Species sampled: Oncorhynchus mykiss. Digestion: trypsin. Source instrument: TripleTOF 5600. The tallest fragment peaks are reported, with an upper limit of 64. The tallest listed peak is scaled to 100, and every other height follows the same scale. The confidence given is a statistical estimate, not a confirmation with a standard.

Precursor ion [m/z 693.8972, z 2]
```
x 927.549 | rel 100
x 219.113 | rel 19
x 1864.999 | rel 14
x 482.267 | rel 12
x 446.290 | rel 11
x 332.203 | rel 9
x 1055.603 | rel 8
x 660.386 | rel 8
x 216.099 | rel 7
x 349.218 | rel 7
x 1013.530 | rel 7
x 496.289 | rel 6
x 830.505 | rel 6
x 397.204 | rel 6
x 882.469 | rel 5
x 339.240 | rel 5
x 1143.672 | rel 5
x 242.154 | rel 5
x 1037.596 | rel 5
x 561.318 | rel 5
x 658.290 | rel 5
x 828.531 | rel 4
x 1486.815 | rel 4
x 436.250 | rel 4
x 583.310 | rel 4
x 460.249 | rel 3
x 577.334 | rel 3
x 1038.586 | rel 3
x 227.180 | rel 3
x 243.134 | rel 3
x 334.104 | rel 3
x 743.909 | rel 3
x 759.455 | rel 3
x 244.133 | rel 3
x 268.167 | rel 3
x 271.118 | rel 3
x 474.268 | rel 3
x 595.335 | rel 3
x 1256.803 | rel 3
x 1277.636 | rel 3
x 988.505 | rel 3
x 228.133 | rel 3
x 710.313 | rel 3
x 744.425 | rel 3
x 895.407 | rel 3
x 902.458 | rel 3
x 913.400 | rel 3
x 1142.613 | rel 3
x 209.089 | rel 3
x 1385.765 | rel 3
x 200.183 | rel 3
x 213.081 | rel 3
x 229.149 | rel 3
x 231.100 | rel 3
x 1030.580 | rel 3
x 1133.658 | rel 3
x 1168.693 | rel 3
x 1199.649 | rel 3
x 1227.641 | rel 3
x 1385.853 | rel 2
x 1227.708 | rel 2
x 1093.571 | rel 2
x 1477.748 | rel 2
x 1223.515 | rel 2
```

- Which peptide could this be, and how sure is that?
  FALQPAVVDISVK - 0.90

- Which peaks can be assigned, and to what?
  b2+: 219.113
y2-NH3+: 229.149
b3+: 332.203
y4+: 446.290
b4+: 460.249
y5+: 561.318
y6+: 660.386
y7+: 759.455
y8+: 830.505
y9+: 927.549
y10-H2O+: 1037.596
y10-NH3+: 1038.586
y10+: 1055.603
y11+: 1168.693

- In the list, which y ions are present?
  y4, y5, y6, y7, y8, y9, y10 and y11.